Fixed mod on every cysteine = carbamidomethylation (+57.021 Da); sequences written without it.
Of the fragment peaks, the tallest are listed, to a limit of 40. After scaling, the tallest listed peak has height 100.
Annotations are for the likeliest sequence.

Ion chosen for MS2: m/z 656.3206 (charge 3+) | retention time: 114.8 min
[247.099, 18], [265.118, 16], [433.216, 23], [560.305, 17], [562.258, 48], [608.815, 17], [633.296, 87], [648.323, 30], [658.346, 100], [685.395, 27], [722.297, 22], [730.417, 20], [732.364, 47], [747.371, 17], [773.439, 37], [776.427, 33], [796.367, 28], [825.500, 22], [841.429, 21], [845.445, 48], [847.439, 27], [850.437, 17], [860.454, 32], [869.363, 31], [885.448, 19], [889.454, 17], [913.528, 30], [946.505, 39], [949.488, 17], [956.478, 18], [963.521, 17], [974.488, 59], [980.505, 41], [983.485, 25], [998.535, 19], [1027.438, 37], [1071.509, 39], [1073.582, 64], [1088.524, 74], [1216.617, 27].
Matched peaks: 560.305 y5, 730.417 y7 +GI, 974.488 y9 +DE, 1088.524 y10 +N, 1216.617 y11 +K, 608.815 y11++, 658.346 y12++ +V, 841.429 y8-H2O, 956.478 y9-H2O, 1071.509 y10-NH3, 265.118 a2
Assignment: EYMDIVKNDEGINALDK
ID confidence: 0.90
Other contenders: nothing close
Mods: none; Precursor error: +2.3 ppm; Share of listed intensity explained: 31%; Bonds covered: 6 of 16; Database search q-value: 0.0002

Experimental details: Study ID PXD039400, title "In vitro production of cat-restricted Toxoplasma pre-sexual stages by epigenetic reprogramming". The study covers Homo sapiens and Toxoplasma gondii RH. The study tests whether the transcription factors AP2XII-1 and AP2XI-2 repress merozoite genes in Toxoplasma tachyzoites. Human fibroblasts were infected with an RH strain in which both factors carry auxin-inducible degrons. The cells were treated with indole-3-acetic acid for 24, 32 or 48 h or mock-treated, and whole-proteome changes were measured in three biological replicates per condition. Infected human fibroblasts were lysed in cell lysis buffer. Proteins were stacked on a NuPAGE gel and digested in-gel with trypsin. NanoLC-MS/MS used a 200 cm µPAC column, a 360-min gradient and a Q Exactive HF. Experimental condition: strain: RH AP2XII-1 mAID / AP2XI-2 mAID; material: infected human foreskin fibroblast cells; genotype: AP2XII-1 and AP2XI-2 conditional double knockdown (auxin-inducible degron); treatment: indole-3-acetic acid (AP2 depletion); time: 48 h; medium: DMEM with 10% fetal bovine serum. Protein cleavage by trypsin. Instrument used: Q Exactive HF.